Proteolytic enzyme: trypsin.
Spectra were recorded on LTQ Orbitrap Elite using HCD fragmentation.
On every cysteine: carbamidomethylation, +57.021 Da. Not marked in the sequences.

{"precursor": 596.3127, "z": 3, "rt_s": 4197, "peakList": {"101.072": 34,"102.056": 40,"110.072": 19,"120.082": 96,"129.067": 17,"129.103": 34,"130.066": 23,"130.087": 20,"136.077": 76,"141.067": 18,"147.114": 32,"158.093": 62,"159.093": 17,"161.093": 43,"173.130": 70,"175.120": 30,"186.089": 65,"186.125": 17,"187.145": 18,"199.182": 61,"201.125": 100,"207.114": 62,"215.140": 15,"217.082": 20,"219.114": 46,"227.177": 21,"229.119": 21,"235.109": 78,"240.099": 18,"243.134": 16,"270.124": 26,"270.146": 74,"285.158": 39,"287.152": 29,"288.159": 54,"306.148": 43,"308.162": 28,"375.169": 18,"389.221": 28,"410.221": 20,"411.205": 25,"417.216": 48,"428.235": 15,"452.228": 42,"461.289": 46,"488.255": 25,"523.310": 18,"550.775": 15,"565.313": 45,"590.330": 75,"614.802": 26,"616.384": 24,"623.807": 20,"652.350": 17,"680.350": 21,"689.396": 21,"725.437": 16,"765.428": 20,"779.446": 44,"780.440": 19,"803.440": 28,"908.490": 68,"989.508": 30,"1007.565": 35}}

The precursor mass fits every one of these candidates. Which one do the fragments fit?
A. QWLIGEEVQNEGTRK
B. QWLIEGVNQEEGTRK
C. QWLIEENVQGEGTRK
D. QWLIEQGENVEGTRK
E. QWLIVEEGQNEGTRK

QWLIEQGENVEGTRK (D). The number of matched b and y ions is 6 for A, 6 for B, 6 for C, 9 for D and 6 for E.

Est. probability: 0.99
Ions assigned: 101.072 is a1 | 102.056 is E immonium | 129.103 is y1-H2O | 130.087 is y1-NH3 | 147.114 is y1 | 159.093 is W immonium | 287.152 is a2 | 410.221 is b3-H2O | 411.205 is b3-NH3 | 428.235 is b3 | 461.289 is y4 | 523.310 is b4-H2O | 550.775 is y10-NH3++ | 590.330 is y5 | 614.802 is y11-H2O++ | 623.807 is y11++ | 652.350 is b5-H2O | 680.350 is y12++ | 689.396 is y6 | 803.440 is y7 | 989.508 is y9
Likely interfering peptide: NAVEYSQILR (2+), giving 175.120 is y1 | 186.089 is b2 | 285.158 is b3 | 616.384 is y5 | 779.446 is y6 | 908.490 is y7 | 1007.565 is y8